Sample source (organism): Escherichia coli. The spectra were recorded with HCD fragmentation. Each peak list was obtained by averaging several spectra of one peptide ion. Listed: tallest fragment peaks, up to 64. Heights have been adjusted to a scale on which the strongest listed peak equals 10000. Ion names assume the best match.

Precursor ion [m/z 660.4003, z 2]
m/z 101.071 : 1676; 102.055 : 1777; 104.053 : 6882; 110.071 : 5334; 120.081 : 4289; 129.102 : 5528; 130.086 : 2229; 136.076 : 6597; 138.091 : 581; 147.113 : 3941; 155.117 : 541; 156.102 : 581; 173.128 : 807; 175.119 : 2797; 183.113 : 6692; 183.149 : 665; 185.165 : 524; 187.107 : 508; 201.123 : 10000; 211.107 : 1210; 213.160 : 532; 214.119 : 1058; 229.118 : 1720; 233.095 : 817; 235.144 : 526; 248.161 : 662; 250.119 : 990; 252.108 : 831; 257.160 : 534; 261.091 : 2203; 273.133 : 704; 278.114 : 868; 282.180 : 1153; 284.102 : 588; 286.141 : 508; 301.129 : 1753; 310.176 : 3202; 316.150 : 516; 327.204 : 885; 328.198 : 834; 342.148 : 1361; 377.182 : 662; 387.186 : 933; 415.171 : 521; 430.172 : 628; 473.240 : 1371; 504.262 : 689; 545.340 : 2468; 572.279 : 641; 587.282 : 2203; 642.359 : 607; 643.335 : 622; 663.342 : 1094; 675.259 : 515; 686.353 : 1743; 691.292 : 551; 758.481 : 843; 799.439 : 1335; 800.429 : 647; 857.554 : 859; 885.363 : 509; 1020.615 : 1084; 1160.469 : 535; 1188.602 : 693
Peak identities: 147.113 y1, 758.481 y7, 857.554 y8, 1020.615 y9, 201.123 b2, 129.102 y1-H2O, 130.086 y1-NH3, 183.113 b2-H2O, 282.180 b3-H2O, 173.128 a2, 286.141 int VAD, 136.076 immonium Y
Best match: ISVYVADALLKK, 90%
Elemental formula: C62H106N14O17
Explained intensity: 38%
Organism: Escherichia coli
Residues the ladder does not order: I1-S2, A6-K11